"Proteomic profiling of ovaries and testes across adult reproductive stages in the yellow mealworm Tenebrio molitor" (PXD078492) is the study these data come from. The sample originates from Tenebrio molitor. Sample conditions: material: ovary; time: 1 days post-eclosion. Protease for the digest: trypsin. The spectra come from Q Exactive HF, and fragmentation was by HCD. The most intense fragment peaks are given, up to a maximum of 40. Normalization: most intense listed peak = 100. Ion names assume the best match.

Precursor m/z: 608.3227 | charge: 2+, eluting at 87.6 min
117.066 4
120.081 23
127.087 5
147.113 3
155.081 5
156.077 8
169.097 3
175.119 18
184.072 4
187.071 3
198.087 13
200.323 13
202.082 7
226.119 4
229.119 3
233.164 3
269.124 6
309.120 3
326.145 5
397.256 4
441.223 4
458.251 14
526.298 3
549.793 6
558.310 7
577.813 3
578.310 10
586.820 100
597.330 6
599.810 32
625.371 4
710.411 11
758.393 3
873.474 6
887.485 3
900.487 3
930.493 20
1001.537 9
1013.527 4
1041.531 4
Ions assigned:
175.12: y1 +R
458.25: y3 +PW
558.31: y9++
198.09: b2 +(carb)-GP
269.12: b3 +A
326.15: b4 +G
758.39: b7 +YLR
1041.53: b9 +PW
441.22: y3-NH3
597.33: y4-NH3
710.41: y5-NH3
873.47: y6-NH3
930.49: y7-NH3
1001.54: y8-NH3
549.79: y9-NH3++
1013.53: a9
599.81: prec-NH3++
169.10: int(PA)
226.12: int(PAG)
Putative IDs:
1) (carb)-GPAGYLRPWR, strong, 85%
Modified residues: carbamylation on the N-terminus
Formula: C56H82N18O13
Matched intensity: 45%
Cleavages seen: 6 of 9
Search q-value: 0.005
Protein: SHSP domain-containing protein (GEV33_012672, A0A8J6H942)